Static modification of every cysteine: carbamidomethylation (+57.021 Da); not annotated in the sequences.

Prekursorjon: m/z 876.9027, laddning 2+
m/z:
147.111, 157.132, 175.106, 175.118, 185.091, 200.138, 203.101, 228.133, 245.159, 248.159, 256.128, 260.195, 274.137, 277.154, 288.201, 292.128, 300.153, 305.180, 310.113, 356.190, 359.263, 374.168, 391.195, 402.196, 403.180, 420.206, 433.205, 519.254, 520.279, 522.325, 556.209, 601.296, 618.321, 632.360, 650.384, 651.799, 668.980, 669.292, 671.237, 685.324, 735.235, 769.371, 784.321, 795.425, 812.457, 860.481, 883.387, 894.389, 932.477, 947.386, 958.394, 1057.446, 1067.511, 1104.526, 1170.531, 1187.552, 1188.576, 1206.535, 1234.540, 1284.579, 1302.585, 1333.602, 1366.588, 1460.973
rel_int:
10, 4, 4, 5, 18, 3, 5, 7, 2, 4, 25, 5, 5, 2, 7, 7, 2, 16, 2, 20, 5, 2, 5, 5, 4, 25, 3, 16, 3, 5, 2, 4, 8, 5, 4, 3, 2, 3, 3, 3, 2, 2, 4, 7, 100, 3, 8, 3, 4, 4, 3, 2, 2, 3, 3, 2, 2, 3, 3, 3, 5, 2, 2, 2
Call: TTAIDM[+15.9949]GDHYLVN[+0.9840]GTK
Certainty: 99%
Modified residues: oxidation on M6 and deamidation on N13
Elemental formula: C74H117N19O28S
Mass error: -7.3 ppm
Taxon: Flavobacterium johnsoniae
Measured neutral mass: 1751.791 Da
Fragment annotation: 147.111 -> y1+, 175.106 -> a2+, 185.091 -> b2-H2O+, 203.101 -> b2+, 248.159 -> y2+, 256.128 -> b3-H2O+, 274.137 -> b3+, 300.153 -> int AID, 305.180 -> y3+, 310.113 -> int GDH, 402.196 -> y4-H2O+, 403.180 -> y4-NH3+, 420.206 -> y4+, 632.360 -> y6+, 795.425 -> y7+, 894.389 -> b9-CH4SO+, 932.477 -> y8+, 958.394 -> b9+, 1057.446 -> b10-CH4SO+, 1104.526 -> y10+, 1170.531 -> b11-CH4SO+, 1206.535 -> a11+, 1234.540 -> b11+, 1302.585 -> y12-CH4SO+, 1333.602 -> b12+, 1366.588 -> y12+

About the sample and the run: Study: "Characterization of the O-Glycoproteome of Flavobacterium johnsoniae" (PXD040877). The biological source of the sample is Flavobacterium johnsoniae UW101. Sample details: strain: UW101; material: soluble fraction; extract: SDS-PAGE gel bands, trypsin digest. Proteolysis: trypsin. These spectra were measured on Orbitrap Fusion Lumos.